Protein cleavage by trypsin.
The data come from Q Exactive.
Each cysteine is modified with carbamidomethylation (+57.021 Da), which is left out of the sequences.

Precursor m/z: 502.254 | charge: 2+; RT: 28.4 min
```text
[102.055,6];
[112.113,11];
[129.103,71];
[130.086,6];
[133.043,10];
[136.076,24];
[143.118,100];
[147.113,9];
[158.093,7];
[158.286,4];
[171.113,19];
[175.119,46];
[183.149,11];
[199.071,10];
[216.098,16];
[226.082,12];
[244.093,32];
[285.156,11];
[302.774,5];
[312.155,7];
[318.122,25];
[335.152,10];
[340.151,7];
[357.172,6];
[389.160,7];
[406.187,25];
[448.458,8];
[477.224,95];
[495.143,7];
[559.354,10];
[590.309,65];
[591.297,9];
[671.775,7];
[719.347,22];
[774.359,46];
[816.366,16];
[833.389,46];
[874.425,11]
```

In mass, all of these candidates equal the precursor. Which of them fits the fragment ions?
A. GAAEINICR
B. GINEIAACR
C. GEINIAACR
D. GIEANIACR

GINEIAACR, candidate B.

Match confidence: 99%
Assigned peaks:
143.118	a2
477.224	y4
590.309	y5
833.389	y7
175.119	y1
244.093	int(NE)
406.187	y3
318.122	y2-NH3
719.347	y6
171.113	b2
216.098	int(NE-CO)
816.366	y7-NH3
226.082	int(NE-H2O)
285.156	b3
335.152	y2
133.043	C(cam) immonium
158.093	y1-NH3
389.160	y3-NH3
102.055	E immonium